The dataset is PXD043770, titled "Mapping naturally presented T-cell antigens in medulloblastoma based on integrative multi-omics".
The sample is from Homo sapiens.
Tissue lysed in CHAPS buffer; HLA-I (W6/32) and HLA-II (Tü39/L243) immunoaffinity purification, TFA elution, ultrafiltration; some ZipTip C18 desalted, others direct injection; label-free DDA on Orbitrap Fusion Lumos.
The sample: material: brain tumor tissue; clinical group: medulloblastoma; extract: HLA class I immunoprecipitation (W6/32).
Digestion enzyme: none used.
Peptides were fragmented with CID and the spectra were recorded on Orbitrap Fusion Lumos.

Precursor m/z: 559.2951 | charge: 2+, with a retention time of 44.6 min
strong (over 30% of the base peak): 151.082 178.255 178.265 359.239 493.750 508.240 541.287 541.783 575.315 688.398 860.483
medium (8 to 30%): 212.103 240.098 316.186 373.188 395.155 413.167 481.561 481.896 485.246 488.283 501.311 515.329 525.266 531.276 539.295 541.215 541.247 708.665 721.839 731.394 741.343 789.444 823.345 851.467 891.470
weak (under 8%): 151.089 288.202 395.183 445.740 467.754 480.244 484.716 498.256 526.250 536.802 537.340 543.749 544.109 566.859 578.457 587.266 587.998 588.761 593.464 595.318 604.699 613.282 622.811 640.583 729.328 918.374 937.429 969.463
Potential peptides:
* QEATLSEARL, 0.99
Elemental formula: C46H80N14O18
Mass error: -1.7 ppm
Matched intensity: 39%
Protein: C-Maf-inducing protein (CMIP, Q8IY22)
Residues: 383-392
Protein's organism: Homo sapiens
Observed mass: 1116.576 Da
Order not shown by the fragments: Q1-E2
Assignments: 288.20 = y2, 359.24 = y3, 488.28 = y4, 575.32 = y5, 688.40 = y6, 789.44 = y7, 860.48 = y8, 493.75 = b9²⁺, 240.10 = b2-H2O, 413.17 = b4-NH3, 525.27 = b5-H2O, 526.25 = b5-NH3, 613.28 = b6-NH3, 741.34 = b7-H2O, 969.46 = b9-NH3